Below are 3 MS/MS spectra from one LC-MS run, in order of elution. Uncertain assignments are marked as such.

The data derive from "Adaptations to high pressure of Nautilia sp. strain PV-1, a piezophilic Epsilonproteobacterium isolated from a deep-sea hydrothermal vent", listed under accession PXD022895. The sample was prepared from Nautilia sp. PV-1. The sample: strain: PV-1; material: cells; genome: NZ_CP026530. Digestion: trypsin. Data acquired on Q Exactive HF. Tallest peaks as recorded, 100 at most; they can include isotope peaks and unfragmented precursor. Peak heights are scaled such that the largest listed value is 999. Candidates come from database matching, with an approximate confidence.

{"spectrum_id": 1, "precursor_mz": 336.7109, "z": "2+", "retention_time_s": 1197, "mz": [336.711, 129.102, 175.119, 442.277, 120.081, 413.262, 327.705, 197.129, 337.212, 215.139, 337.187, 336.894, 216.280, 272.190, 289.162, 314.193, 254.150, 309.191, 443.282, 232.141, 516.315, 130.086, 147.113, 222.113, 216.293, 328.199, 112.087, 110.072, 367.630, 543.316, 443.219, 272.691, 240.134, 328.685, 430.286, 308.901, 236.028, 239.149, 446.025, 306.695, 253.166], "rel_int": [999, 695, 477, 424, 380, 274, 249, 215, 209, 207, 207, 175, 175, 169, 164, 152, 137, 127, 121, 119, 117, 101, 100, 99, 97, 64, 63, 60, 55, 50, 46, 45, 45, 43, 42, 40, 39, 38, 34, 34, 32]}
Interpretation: no confident match

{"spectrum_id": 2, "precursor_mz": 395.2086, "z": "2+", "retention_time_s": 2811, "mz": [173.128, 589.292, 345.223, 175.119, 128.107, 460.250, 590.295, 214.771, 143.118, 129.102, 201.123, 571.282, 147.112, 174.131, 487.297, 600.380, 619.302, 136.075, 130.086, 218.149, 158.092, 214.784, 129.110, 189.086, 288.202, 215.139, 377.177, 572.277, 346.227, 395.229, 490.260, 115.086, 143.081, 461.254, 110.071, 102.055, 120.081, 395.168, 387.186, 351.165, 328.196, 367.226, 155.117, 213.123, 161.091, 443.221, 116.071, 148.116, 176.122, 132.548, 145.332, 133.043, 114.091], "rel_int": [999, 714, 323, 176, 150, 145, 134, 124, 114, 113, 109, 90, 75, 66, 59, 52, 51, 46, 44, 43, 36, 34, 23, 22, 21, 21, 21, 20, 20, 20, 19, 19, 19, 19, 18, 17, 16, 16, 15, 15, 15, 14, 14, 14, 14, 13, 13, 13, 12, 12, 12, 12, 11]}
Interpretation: SIEDGLR, fairly high
Bonds covered: 5 of 6
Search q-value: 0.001
Source protein: DNA 3'-5' helicase (NAMH_0496, B9L8F6)
Ion assignments:
- 102.055: E immonium
- 158.092: y1-17
- 173.128: a2
- 174.131: a2+i
- 175.119: y1
- 176.122: y1+i
- 201.123: b2
- 288.202: y2
- 328.196: y3-17
- 345.223: y3
- 346.227: y3+i
- 443.221: y4-17
- 460.250: y4
- 461.254: y4+i
- 571.282: y5-18
- 589.292: y5
- 590.295: y5+i

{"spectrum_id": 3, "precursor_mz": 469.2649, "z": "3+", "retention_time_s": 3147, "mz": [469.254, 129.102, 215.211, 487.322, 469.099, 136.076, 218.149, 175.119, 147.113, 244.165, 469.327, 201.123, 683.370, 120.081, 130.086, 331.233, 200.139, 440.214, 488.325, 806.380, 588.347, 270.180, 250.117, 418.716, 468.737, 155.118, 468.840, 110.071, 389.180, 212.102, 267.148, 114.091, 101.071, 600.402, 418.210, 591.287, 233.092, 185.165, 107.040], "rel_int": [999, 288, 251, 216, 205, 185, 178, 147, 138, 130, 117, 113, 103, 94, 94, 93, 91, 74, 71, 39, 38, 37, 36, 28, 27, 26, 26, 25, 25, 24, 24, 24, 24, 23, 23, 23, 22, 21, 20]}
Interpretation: NYKGQTNIGVIAK, high
Bonds covered: 6 of 12
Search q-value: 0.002
Source protein: Saccharopine dehydrogenase (lys, B9L7P1)
Ion assignments:
- 101.071: Q immonium
- 129.102: y1-18
- 130.086: y1-17
- 136.076: Y immonium
- 147.113: y1
- 200.139: y2-18
- 201.123: y2-17
- 218.149: y2
- 244.165: y5^2
- 250.117: a2
- 270.180: int IGV
- 331.233: y3
- 389.180: b3-17
- 487.322: y5
- 488.325: y5+i
- 591.287: b5
- 600.402: y6
- 806.380: b7